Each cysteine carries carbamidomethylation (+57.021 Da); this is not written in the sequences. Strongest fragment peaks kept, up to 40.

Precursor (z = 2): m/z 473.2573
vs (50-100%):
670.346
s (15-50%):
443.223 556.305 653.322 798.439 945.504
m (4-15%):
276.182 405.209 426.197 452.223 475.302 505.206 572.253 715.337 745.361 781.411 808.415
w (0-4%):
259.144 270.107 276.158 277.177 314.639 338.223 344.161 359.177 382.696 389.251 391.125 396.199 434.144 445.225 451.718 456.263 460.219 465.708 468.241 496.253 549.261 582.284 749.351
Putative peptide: FKNIMHR [very strong]
Modifications: none; Mass error: -1.5 ppm; Matched intensity: 65%; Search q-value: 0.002; Protein match: Probable transcriptional regulatory protein CCNA_03352 (CCNA_03352, B8H462); Location: 7-13; Precursor neutral mass: 944.500 Da
Ion assignments: {"670.346": "y5", "798.439": "y6", "556.305": "y4", "945.504": "precursor", "443.223": "y3", "653.322": "y5-NH3", "781.411": "y6-NH3", "426.197": "y3-NH3", "359.177": "internal-NIM", "259.144": "b2-NH3"}

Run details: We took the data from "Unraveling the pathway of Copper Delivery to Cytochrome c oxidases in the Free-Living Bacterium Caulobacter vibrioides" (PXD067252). The sample was sourced from Caulobacter vibrioides NA1000. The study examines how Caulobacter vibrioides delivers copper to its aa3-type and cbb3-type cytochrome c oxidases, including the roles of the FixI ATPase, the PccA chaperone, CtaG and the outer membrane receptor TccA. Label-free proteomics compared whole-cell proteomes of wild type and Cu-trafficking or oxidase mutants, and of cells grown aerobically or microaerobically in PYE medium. Sample conditions: strain: NA1000; material: whole cells. The digestion used trypsin. Which instrument? timsTOF Pro.